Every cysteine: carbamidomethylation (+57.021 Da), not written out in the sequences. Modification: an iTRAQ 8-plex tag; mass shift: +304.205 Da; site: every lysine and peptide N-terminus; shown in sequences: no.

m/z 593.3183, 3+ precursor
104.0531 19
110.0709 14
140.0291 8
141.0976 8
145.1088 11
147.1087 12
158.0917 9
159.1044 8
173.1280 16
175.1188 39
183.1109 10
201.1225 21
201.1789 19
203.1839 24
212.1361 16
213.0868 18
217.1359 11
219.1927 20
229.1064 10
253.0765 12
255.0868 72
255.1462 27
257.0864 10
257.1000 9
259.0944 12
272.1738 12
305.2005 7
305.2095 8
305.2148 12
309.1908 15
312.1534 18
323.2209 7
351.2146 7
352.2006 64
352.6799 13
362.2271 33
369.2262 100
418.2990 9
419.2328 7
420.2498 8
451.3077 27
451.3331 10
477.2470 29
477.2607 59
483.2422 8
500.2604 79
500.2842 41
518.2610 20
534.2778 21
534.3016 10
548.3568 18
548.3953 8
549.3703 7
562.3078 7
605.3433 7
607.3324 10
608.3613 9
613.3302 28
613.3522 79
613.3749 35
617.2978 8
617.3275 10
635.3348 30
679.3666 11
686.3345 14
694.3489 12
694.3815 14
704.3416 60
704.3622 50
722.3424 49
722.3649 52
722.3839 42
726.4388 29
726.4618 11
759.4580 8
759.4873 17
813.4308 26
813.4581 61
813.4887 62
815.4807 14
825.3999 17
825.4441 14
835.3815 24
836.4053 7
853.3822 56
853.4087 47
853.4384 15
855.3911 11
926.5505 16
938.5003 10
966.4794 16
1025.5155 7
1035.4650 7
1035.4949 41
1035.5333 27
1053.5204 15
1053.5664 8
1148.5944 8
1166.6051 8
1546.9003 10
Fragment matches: {"y3": 369.23, "y5": 613.35, "y4": 500.26, "y3-NH3": 352.20, "y7": 813.46, "b5-NH3": 704.34, "b8-NH3": 1035.49, "y1": 175.12, "b1": 362.23, "y6": 726.44, "y2-NH3": 255.15, "b6-NH3": 835.38, "M immonium": 104.05, "y8": 926.55, "intact tag": 305.21, "y2": 272.17, "b4-NH3": 617.33, "y1-NH3": 158.09, "y4-NH3": 483.24, "b9-NH3": 1148.59, "y3-H2O": 351.21}
Putative peptide: GNGTSMISLIMPPR
Conf.: 99%
Elemental formula: C69[13C]7H132N21[15N]O22S2; Monoisotopic mass: 1776.9533 Da; Bond coverage: 9 of 13; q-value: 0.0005; Order not shown by the fragments: N2-M6

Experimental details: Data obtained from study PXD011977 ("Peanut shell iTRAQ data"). Source organism: Arachis hypogaea. Cleavage enzyme: trypsin. Measured on TripleTOF 5600.